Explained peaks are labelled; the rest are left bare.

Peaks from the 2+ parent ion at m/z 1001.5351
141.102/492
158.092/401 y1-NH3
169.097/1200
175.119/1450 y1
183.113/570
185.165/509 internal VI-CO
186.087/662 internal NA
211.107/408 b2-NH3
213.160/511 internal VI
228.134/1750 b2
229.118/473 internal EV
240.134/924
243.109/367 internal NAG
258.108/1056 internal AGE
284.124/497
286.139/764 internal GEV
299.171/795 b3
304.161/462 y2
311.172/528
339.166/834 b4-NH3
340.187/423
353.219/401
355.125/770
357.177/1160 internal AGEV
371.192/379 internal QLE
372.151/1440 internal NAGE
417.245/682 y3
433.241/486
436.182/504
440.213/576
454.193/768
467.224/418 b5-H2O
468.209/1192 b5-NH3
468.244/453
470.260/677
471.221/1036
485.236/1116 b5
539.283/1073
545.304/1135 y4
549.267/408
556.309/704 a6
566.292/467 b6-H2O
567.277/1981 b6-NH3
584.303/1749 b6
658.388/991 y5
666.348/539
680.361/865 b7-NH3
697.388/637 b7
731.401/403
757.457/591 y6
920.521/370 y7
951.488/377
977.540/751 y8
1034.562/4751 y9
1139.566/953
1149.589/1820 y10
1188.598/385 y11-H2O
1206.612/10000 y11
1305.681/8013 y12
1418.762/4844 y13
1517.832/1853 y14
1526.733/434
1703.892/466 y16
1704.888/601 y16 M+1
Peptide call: LNAGEVIVGDGGYVIQLER - 98%
Formula: C88H144N24O29
Error: +1.3 ppm
Share of listed intensity explained: 80%
Cleavages seen: 16 of 18
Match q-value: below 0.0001
Source protein: Hcy-binding domain-containing protein (A0A8P4G9Z0)
Protein's organism: Dicentrarchus labrax
Observed mass: 2001.056 Da
Order taken from the database: L1-N2, G4-E5

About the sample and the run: The material is from Dicentrarchus labrax. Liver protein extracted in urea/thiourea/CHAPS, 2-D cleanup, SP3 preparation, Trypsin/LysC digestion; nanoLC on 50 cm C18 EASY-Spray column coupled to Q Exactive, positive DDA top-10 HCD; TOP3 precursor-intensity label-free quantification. Experimental condition: material: liver; time: 85 days of feeding. Protease for the digest: trypsin. The spectra were recorded on Q Exactive.